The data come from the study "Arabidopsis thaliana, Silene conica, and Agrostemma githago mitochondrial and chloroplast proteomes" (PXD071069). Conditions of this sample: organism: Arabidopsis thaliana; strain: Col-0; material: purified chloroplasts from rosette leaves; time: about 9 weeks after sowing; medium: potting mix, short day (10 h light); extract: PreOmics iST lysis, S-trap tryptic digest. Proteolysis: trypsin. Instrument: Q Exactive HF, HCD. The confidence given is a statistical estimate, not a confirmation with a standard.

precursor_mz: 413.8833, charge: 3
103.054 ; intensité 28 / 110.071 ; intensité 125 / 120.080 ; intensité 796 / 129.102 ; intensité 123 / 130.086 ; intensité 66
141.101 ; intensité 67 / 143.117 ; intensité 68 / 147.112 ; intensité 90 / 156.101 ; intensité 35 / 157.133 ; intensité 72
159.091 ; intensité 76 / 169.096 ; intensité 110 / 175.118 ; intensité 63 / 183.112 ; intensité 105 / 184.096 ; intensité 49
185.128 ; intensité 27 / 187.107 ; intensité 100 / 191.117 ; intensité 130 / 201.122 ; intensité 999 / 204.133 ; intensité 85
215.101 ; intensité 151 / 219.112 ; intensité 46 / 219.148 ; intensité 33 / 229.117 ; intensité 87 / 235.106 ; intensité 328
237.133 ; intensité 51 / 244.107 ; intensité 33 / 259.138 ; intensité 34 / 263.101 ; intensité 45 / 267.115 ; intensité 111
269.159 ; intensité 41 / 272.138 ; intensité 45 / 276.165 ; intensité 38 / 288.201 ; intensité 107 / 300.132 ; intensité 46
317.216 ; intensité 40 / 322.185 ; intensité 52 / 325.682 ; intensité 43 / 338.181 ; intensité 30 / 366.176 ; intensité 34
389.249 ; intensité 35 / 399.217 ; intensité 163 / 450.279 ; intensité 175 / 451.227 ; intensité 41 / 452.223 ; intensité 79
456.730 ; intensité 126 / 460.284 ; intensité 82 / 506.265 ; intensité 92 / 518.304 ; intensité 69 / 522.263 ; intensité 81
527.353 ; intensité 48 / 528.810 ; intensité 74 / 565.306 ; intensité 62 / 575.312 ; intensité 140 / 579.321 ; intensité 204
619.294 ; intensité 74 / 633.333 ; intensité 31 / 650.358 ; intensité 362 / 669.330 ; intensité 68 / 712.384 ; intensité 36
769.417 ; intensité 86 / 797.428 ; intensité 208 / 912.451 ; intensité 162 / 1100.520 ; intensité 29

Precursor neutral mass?
(m/z − 1.00728) × 3 = 1238.628 Da.

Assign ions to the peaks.
y1 +K: 147.112
y3 +FR: 450.279
y4 +E: 579.321
y5 +A: 650.358
y5^2+: 325.682
y6 +F: 797.428
y6^2+: 399.217
y7 +D: 912.451
y7^2+: 456.730
y8^2+ +V: 506.265
b2 +DL: 229.117
y1-H2O: 129.102
y1-NH3: 130.086
y5-NH3: 633.333
a2: 201.122
int(VD-CO): 187.107
int(FA-CO): 191.117
int(VD): 215.101
int(FA): 219.112
int(DF-CO): 235.106
int(DF): 263.101
imm F: 120.080

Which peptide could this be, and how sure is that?
DLVDFAEFRK (0.99)

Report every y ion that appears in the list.
y1, y3, y4, y5, y6, y7 and y8.

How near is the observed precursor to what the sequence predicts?
With a calculated m/z of 413.8838, the error comes to -1.2 ppm.

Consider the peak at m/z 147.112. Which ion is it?
Peak m/z 147.112 -> y1: the last residue (K), charge 1+.

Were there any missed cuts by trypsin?
The enzyme failed to cut after R9, giving a count of 1.